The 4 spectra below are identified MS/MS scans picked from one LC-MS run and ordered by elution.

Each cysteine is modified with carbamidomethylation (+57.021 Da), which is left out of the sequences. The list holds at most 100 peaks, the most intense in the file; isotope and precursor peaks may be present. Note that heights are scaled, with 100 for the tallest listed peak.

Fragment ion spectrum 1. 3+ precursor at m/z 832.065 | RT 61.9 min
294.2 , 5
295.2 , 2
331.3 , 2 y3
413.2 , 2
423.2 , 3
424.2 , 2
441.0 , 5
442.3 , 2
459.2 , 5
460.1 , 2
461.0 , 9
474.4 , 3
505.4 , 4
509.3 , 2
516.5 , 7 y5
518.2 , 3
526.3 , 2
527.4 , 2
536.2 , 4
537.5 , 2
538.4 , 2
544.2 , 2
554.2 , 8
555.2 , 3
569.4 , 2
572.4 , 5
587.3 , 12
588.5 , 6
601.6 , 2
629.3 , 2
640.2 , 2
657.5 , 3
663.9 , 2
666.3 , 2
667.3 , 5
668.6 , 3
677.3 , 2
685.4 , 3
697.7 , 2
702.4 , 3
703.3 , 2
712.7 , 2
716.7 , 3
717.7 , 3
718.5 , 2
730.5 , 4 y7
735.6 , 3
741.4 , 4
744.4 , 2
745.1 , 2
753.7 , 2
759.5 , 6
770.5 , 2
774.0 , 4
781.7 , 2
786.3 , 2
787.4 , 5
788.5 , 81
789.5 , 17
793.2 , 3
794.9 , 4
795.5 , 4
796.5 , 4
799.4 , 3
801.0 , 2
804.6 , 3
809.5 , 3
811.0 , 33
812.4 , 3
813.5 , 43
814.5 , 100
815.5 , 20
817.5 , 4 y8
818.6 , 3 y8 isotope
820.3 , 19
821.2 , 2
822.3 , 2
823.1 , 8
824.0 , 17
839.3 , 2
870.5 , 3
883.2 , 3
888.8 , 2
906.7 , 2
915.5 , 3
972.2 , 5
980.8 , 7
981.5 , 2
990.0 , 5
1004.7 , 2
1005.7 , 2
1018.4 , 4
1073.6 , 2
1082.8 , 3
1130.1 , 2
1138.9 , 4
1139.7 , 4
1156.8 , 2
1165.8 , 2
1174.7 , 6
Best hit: ESLENDKEQESDTTASTLGQIAK
Chance of being right: 90%
Formula: C101H168N28O45 | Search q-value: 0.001

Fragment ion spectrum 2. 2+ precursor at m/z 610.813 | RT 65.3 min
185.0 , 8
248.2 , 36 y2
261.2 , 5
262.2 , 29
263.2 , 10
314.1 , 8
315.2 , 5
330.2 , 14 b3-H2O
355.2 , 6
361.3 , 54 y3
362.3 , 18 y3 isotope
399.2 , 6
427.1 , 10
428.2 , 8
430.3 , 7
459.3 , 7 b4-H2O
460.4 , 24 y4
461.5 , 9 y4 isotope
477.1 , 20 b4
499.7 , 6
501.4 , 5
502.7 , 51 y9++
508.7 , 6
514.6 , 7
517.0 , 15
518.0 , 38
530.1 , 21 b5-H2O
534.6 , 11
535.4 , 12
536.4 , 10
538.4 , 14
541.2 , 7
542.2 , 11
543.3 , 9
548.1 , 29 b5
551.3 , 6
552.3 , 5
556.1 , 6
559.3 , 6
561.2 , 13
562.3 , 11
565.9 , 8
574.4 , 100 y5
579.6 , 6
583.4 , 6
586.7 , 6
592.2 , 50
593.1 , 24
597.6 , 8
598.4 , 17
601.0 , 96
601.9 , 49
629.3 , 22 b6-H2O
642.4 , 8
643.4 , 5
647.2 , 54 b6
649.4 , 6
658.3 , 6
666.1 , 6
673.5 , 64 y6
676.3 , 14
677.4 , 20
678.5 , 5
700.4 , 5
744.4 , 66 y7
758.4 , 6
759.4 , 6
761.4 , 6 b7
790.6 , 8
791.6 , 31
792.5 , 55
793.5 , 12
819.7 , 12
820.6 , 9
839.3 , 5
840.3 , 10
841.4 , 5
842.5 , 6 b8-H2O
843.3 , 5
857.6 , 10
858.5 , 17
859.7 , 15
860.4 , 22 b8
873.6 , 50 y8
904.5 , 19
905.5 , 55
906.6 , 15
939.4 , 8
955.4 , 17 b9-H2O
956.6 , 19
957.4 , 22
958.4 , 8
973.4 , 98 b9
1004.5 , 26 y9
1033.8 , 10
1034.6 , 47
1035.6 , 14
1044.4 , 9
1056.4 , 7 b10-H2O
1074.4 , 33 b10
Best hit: DTMEAVNVITK
Chance of being right: 99%
Formula: C51H89N13O19S | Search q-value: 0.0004

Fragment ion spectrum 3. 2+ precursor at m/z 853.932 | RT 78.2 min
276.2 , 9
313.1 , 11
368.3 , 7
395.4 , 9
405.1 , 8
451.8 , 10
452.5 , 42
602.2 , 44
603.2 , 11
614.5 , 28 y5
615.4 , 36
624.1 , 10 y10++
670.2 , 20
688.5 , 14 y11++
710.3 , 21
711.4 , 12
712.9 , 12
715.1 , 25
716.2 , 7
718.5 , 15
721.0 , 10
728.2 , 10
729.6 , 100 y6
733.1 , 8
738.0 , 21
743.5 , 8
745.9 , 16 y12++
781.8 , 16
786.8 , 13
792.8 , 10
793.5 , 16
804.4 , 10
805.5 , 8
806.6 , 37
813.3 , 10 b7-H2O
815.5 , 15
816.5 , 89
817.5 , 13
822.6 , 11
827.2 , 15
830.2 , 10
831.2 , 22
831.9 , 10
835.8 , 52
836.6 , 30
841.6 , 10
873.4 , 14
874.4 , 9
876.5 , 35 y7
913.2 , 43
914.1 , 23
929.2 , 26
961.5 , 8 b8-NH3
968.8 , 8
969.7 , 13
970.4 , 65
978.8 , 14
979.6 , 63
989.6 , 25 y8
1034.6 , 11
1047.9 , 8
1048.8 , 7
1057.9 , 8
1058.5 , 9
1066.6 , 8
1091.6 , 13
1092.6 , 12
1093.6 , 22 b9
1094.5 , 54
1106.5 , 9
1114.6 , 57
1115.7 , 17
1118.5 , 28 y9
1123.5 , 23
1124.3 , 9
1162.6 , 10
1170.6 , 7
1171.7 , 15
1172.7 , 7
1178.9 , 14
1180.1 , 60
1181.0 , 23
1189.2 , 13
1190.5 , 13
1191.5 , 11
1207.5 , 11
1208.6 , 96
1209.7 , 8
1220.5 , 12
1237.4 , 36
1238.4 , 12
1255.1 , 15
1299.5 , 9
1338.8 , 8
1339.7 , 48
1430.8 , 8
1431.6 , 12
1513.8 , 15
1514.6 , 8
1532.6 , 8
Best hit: TDDEKEIFDQIVVR
Chance of being right: 99%
Formula: C74H119N19O27 | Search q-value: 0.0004

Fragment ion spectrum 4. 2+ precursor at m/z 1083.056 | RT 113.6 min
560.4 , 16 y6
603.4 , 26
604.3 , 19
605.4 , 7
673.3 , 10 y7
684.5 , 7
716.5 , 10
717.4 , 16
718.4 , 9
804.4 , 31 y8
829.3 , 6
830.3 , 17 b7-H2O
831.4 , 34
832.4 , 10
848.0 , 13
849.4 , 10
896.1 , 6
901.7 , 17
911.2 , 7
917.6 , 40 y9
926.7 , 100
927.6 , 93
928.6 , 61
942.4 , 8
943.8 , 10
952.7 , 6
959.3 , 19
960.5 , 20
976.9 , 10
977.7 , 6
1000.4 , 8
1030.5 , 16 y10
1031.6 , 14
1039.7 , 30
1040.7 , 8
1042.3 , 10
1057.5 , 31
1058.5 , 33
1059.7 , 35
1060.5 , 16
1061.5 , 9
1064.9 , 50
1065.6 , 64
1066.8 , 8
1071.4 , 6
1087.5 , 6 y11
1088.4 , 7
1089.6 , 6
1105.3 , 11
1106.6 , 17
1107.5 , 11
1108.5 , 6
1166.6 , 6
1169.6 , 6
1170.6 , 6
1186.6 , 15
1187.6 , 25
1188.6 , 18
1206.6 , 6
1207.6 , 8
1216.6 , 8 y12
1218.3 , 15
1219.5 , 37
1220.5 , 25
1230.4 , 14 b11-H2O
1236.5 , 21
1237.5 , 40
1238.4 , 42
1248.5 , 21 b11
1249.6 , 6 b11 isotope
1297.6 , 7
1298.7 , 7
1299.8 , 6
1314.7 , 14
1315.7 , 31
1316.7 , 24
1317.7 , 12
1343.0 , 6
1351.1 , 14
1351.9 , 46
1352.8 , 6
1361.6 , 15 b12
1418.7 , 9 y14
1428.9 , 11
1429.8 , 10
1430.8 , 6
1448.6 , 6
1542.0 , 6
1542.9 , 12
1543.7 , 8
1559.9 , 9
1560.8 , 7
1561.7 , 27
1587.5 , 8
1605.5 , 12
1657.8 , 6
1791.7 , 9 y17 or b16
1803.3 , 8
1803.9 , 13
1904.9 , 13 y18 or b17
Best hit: LFLEDETTEGIIMLGEIGGK
Chance of being right: 85%
Other contenders: LFLEDETETGIIMLGEIGGK (5%)
Formula: C96H157N21O33S | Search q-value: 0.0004

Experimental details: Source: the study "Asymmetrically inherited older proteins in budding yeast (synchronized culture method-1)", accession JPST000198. Biological source: Saccharomyces cerevisiae. Sample details: material: daughter cells; treatment: alpha-factor synchronization; time: one cell cycle after G1 release; fraction: fraction 2. Proteins were digested with trypsin. MS/MS acquired on LTQ Orbitrap. Fragments were measured at unit resolution, so match them within 0.5 m/z.